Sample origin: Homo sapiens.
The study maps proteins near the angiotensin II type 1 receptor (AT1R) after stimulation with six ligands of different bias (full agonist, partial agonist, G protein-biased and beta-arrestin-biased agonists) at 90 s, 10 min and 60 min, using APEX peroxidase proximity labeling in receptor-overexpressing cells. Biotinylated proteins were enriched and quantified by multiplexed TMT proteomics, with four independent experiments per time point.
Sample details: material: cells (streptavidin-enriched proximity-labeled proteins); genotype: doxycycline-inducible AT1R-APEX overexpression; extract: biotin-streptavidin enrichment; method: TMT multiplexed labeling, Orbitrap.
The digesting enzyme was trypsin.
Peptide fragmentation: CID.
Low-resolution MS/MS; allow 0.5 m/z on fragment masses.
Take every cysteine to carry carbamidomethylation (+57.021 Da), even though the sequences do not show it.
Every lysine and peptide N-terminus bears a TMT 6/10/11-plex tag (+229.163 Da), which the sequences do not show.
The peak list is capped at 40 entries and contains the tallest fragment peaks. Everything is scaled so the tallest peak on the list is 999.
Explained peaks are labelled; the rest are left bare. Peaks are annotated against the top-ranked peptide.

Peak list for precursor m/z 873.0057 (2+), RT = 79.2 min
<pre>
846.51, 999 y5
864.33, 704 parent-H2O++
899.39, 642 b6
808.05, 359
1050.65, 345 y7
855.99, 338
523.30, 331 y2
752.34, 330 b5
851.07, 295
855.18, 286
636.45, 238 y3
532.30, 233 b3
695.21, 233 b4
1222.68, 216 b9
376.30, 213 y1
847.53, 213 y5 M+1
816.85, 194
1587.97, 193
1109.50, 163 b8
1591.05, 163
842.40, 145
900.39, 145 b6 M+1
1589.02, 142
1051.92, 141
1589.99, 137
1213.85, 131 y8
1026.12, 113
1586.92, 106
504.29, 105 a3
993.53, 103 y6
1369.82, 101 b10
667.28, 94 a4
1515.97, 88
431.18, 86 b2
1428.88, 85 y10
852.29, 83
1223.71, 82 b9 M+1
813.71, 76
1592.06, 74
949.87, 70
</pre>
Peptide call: SNTYGFPIIFK
ID confidence: 99%
Calculated mass: 1743.9965 Da
Matched intensity: 66%
Bond coverage: 9 of 10
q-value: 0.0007
Source protein: Pyruvate carboxylase, mitochondrial (PC, P11498)
Residues: 184-194
Protein's organism: Homo sapiens
Measured neutral mass: 1743.997 Da
Residues the ladder does not order: P7-I8